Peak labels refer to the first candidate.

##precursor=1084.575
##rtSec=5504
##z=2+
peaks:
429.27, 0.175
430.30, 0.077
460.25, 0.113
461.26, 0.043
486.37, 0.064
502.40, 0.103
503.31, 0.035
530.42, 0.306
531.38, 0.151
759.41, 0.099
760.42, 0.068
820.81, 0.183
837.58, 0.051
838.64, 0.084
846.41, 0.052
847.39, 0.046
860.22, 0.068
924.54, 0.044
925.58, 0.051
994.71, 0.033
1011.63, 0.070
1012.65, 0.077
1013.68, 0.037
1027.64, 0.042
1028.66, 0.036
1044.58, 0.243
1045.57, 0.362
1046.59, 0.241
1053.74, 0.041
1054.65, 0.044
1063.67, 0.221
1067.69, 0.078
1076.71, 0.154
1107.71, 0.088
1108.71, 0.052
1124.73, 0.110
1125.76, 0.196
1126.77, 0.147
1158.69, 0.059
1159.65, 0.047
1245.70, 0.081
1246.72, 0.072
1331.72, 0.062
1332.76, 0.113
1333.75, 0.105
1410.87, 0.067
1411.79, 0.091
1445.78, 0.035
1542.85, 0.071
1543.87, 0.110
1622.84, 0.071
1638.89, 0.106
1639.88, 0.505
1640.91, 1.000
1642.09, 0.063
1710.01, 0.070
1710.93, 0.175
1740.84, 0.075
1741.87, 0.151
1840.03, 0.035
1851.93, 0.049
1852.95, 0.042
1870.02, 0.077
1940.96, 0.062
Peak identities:
460.25  y4+
759.41  y7+
846.41  y8+
1044.58  y10+
1331.72  y13+
1638.89  y16+
429.27  b2+
530.42  b3+
837.58  b6+
924.54  b7+
1011.63  b8+
1124.73  b9+
1027.64  y10-NH3+
925.58  y18-H2O++
994.71  b8-NH3+
1107.71  b9-NH3+
502.40  a3+
461.26  y4+ iso1
1108.71  b9-NH3+ iso1
Best hit: (+229.16)-AQTPPISSLPTSPSDEVGR
Posterior probability: 0.99
Runners-up: none
Theoretical neutral mass: 2167.1324 Da | Share of listed intensity explained: 25% | Cleavages seen: 9 of 18 | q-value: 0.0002 | Organism: Homo sapiens | Observed mass: 2167.135 Da | Order taken from the database: A1-Q2, P4-I6, P10-T11, P13-D15, E16-R19

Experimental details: The origin of the sample is Homo sapiens. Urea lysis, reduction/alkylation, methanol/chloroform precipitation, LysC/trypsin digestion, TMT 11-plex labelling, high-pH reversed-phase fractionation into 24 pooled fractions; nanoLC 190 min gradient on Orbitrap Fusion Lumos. Sample details: run type: fraction series; strain: Jurkat; material: cells; health: T-cell acute lymphoblastic leukemia cell line; time: 4 hours; tmt channels: vehicle (DMSO) x3, ALV1 1 µM, ALV2 1 µM; fraction: 14. Protease for the digest: trypsin. Acquisition details: instrument Orbitrap Fusion Lumos, fragmentation CID. Expect fragment mass errors of up to 0.5 m/z.